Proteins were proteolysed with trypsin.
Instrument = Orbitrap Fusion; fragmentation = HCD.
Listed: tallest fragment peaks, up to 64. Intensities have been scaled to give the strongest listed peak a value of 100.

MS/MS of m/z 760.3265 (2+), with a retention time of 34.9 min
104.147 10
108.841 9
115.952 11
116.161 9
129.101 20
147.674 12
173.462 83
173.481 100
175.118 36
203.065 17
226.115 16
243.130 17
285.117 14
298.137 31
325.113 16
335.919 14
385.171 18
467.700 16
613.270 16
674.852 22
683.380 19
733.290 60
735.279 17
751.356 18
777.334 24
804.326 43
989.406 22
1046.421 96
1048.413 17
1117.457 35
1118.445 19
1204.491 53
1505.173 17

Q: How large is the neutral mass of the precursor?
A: It comes to 1518.638 Da, via (m/z − 1.00728) × 2.

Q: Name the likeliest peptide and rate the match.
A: DSLSAGGQAGPEC(cam)DR (near certain, 99%)

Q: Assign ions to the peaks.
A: 1046.421: y10, 733.290: y6, 1204.491: y12, 804.326: y7, 175.118: y1, 1117.457: y11, 298.137: b3-H2O, 989.406: y9, 385.171: b4-H2O, 203.065: b2, 226.115: int AGP

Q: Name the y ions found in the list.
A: y1, y6, y7, y9, y10, y11 and y12.

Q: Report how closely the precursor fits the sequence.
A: The expected m/z is 760.3257, making the error +1.0 ppm.

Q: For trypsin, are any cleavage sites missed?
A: Zero missed sites.

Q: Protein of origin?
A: Sorbin and SH3 domain-containing 1-like isoform X1 (ROHU_036382, A0A498N6L4), residues 1052 to 1066; it is shared, with other genes numbering 1.